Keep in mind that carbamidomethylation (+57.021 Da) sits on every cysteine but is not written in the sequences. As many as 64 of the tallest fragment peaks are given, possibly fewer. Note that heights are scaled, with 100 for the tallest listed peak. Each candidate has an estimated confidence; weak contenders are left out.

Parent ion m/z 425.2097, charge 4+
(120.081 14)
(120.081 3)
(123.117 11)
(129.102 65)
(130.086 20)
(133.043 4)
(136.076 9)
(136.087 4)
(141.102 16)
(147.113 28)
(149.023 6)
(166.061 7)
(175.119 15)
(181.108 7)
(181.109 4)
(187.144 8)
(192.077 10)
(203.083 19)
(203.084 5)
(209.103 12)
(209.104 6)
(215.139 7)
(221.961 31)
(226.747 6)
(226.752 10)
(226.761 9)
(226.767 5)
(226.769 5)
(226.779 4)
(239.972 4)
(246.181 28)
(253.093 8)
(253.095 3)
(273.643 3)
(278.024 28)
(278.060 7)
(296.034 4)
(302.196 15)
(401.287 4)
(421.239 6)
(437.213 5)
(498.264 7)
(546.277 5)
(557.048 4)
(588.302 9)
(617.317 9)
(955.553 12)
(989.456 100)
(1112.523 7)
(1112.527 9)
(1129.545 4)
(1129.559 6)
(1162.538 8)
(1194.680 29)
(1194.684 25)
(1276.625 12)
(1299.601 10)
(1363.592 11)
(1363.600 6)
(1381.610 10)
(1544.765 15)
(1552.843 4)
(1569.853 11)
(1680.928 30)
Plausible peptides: {"AHELGHTLGM[Oxidation]HHDVK": "90%"}
Mods: oxidation on M10
Molecular formula: C72H112N24O22S
Theoretical neutral mass: 1696.8104 Da
Error: -0.4 ppm
Intensity explained: 22%
Cleavages seen: 5 of 14
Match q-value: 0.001
Source protein: Snake venom metalloproteinase (A0A1L8D646)
Location: 335-349
Precursor neutral mass: 1696.810 Da
Order taken from the database: A1-H2, E3-H11
Peak annotations:
129.102: y1-H2O
130.086: y1-NH3
147.113: y1
181.108: y3++
209.103: b2
246.181: y2
498.264: y4
617.317: y5-H2O

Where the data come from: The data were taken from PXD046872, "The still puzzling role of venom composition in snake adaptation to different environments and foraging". Venoms from five sympatric pit viper species (Bothrocophias hyoprora, Bothrops taeniatus, Bothrops bilineatus smaragdinus, Bothrops brazili, Bothrops atrox) collected in the wild in the Amazon rainforest were compared. The aim was to see whether venom composition relates to arboreal versus terrestrial habitat or to species dispersal. Venom gland transcriptomes served as the database for shotgun proteomics of venoms pooled per species, each injected three times. Sample details: material: venom (pooled per species); extract: in-solution tryptic digest (FASP); setting: wild-caught, Amazon rainforest. The sample was digested using trypsin. The measurements were made on Orbitrap Exploris 480.